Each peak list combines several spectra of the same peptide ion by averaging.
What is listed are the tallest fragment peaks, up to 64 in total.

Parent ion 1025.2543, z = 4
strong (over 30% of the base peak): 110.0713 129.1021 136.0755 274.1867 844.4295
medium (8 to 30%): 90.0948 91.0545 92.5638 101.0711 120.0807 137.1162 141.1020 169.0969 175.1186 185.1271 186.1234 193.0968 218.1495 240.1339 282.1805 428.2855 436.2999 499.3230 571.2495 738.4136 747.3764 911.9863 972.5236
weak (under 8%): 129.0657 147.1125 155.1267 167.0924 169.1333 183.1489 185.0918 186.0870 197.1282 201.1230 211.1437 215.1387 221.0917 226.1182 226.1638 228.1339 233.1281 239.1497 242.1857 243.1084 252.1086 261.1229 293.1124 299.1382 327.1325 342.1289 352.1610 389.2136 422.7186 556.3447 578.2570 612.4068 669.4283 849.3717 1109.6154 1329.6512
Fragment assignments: 175.1186 [y1], 274.1867 [y2], 389.2136 [y3], 747.3764 [y6], 844.4295 [y7], 422.7186 [y7^2+], 972.5236 [y8], 1329.6512 [y11], 242.1857 [b2], 499.3230 [b4], 612.4068 [b5], 183.1489 [IP-CO internal], 211.1437 [IP internal], 228.1339 [IN internal], 233.1281 [PY-CO internal], 261.1229 [PY internal], 293.1124 [YE internal], 299.1382 [YY-CO internal], 327.1325 [YY internal], 342.1289 [PDE internal], 352.1610 [HVD internal], 571.2495 [PPFND internal], 578.2570 [PDEVH internal], 101.0711 [immonium Q], 110.0713 [immonium H], 120.0807 [immonium F], 136.0755 [immonium Y]
Shortlist:
1. LKKEIPDEVHVDPYLC(+57.02)TYYYEINN(+0.98)QKPPFNDVR (prob. 50%)
2. LKKEIPDEVHVDPYLC(+57.02)TYYYEIN(+0.98)NQKPPFNDVR (prob. 40%)
Species: Escherichia coli

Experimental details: Source species: Escherichia coli. Fragmentation by HCD.